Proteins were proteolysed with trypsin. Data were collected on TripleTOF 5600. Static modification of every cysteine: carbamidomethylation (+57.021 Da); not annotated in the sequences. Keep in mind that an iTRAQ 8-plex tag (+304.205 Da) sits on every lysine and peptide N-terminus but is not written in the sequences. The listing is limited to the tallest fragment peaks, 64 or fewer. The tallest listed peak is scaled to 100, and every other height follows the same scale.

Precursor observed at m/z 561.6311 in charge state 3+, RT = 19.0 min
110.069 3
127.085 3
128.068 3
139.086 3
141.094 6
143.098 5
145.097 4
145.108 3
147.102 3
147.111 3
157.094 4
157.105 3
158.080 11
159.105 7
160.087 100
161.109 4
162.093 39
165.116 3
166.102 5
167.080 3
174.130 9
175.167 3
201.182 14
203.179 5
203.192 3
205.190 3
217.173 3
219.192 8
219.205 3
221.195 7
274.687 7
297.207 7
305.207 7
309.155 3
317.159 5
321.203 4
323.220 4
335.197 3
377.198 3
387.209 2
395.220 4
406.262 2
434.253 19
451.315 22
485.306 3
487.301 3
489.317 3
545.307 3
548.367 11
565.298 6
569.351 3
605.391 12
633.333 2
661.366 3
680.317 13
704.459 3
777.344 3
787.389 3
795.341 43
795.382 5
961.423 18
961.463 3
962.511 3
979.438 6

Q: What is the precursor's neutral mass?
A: It is 1681.871 Da, since (m/z − 1.00728) × 3 gives that value.

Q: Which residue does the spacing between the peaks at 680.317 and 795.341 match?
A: Here the gap is 115.024, a match for aspartate (D) with its residue mass of 115.027.

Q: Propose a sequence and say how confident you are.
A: {"EMDDPSVGPK": 0.99}

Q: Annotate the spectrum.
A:
* 274.687 = y2^2+
* 406.262 = a1
* 434.253 = b1
* 451.315 = y1
* 548.367 = y2
* 565.298 = b2
* 605.391 = y3
* 680.317 = b3
* 704.459 = y4
* 777.344 = b4-H2O
* 795.341 = b4
* 961.423 = b6-H2O
* 979.438 = b6

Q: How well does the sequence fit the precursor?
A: The calculated m/z comes out at 561.6342, for an error of -5.4 ppm.

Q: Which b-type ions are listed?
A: b1, b2, b3, b4 and b6.

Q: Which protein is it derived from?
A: Splicing factor 3B subunit 2 (Sf3b2, Q3UJB0), residues 242 to 251.

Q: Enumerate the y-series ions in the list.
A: y1, y2, y3 and y4.